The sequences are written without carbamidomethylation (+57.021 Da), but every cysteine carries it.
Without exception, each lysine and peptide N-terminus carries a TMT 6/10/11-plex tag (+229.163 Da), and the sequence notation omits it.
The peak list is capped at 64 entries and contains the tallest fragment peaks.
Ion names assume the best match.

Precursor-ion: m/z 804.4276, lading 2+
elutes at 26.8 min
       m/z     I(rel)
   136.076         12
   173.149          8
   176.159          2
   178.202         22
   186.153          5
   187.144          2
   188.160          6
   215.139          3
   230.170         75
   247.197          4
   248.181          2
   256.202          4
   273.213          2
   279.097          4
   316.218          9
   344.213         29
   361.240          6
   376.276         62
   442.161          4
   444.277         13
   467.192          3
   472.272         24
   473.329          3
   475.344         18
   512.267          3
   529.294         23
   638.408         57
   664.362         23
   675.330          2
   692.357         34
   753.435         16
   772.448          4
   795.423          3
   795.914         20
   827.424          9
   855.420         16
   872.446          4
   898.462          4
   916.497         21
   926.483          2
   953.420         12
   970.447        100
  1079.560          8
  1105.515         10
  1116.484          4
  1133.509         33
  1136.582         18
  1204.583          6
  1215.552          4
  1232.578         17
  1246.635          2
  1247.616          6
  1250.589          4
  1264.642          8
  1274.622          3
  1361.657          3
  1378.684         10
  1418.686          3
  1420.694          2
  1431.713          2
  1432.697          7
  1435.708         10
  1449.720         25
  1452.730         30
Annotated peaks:
- 376.276: y1+
- 475.344: y2+
- 638.408: y3+
- 753.435: y4+
- 916.497: y5+
- 1079.560: y6+
- 1136.582: y7+
- 1264.642: y8+
- 344.213: b1+
- 472.272: b2+
- 529.294: b3+
- 692.357: b4+
- 855.420: b5+
- 970.447: b6+
- 1133.509: b7+
- 1232.578: b8+
- 1246.635: y8-H2O+
- 1247.616: y8-NH3+
- 512.267: b3-NH3+
- 675.330: b4-NH3+
- 953.420: b6-NH3+
- 1116.484: b7-NH3+
- 1215.552: b8-NH3+
- 316.218: a1+
- 444.277: a2+
- 664.362: a4+
- 827.424: a5+
- 1105.515: a7+
- 1204.583: a8+
- 795.423: prec-H2O++
- 795.914: prec-NH3++
- 279.097: internal-YD
- 442.161: internal-YYD
- 136.076: Y immonium
- 230.170: intact tag
Possible peptides:
1. NQGYYDYVK [99%]
PTMs: only the fixed ones
Calculated monoisotopic mass: 1606.8397 Da
Precursor error: +0.6 ppm
Bonds covered: 8 of 8
Source protein: 2-oxoglutarate dehydrogenase complex component E1 (Ogdh, Q60597)
Position in protein: 962-970
Measured neutral mass: 1606.841 Da

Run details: In terms of species, the sample is from Mus musculus. Recorded for this sample: run type: fraction series; material: liver; genotype: Hlcs floxed; time: 24 h fasted; tmt mix: eGFP-injected control and iCre-injected Hlcs liver knockout; fraction: 1. Digestion enzyme: trypsin. These are HCD spectra acquired on Orbitrap Fusion Lumos.